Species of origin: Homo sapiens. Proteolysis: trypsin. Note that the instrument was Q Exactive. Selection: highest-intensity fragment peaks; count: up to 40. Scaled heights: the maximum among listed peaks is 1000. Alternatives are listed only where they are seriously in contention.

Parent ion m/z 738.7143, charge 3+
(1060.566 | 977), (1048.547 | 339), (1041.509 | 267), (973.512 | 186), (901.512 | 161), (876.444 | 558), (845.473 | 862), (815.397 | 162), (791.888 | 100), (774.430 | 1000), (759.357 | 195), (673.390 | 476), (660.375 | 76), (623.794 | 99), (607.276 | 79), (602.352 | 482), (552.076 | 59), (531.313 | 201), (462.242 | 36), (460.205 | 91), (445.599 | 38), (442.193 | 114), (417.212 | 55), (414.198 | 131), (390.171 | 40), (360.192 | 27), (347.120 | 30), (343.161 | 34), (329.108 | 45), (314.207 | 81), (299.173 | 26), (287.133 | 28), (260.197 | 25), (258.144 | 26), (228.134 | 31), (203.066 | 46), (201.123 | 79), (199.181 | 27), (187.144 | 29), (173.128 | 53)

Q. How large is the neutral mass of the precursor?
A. 2213.121 Da. Working: subtract the proton mass 1.00728 from the m/z, then multiply by 3.

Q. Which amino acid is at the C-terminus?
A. K = lysine.

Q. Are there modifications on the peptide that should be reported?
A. Nope.

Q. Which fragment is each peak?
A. y2 +IK at 260.197, y5 +GDV at 531.313, y6 +A at 602.352, y7 +A at 673.390, y8 +T at 774.430, y9 +A at 845.473, y11 +SQ at 1060.566, b2 +SD at 203.066, b4 +SG at 347.120, b5 +L at 460.205, b6 +F at 607.276, b4-H2O at 329.108, b5-H2O at 442.193, int IS-CO at 173.128, int IS at 201.123, int SGL at 258.144, int SQA at 287.133, int AGDV at 343.161

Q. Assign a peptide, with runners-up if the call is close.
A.
1) SDSGLFGIYTISQATAAGDVIK (0.99)

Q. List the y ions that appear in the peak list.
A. y2, y5, y6, y7, y8, y9 and y11.

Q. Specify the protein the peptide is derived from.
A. Cytochrome b-c1 complex subunit 2, mitochondrial (UQCRC2, P22695), residues 331 to 352.